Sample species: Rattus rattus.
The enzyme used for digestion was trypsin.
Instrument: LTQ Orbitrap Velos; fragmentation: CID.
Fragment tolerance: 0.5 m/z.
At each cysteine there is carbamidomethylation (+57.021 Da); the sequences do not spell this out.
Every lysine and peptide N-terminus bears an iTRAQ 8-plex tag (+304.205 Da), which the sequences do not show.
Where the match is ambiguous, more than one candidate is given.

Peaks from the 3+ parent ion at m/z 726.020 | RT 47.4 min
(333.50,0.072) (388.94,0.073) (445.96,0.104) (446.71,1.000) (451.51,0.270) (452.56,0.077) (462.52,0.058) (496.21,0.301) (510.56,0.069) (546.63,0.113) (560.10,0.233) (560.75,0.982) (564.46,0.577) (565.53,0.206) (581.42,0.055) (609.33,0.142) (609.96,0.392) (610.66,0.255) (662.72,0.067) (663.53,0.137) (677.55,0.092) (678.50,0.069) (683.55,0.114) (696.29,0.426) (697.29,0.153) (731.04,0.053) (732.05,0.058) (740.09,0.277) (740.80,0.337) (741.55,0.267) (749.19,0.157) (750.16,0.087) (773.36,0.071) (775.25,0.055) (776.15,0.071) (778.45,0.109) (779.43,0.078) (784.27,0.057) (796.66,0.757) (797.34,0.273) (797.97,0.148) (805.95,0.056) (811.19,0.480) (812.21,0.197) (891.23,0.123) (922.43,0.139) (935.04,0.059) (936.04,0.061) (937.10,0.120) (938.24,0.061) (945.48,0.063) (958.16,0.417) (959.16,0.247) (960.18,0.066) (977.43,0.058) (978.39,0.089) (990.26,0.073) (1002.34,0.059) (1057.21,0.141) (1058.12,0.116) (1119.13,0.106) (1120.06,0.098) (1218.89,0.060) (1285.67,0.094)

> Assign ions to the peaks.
[(609.33, "y5"), (696.29, "y6 +S"), (811.19, "y7 +D"), (958.16, "y8 +F"), (1057.21, "y9 +V"), (1285.67, "y11 +VE"), (776.15, "b4"), (891.23, "b5 +D"), (446.71, "b5 2+"), (990.26, "b6 +V"), (496.21, "b6 2+"), (560.75, "b7 2+ +E"), (609.96, "b8 2+ +V"), (683.55, "b9 2+ +F"), (740.80, "b10 2+ +D"), (784.27, "b11 2+ +S"), (922.43, "b13 2+ +FE"), (775.25, "b11-H2O 2+"), (697.29, "y6 M+1"), (812.21, "y7 M+1"), (959.16, "y8 M+1"), (1058.12, "y9 M+1")]

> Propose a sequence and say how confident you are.
RGEEDVEVFDSFEGTR, 99%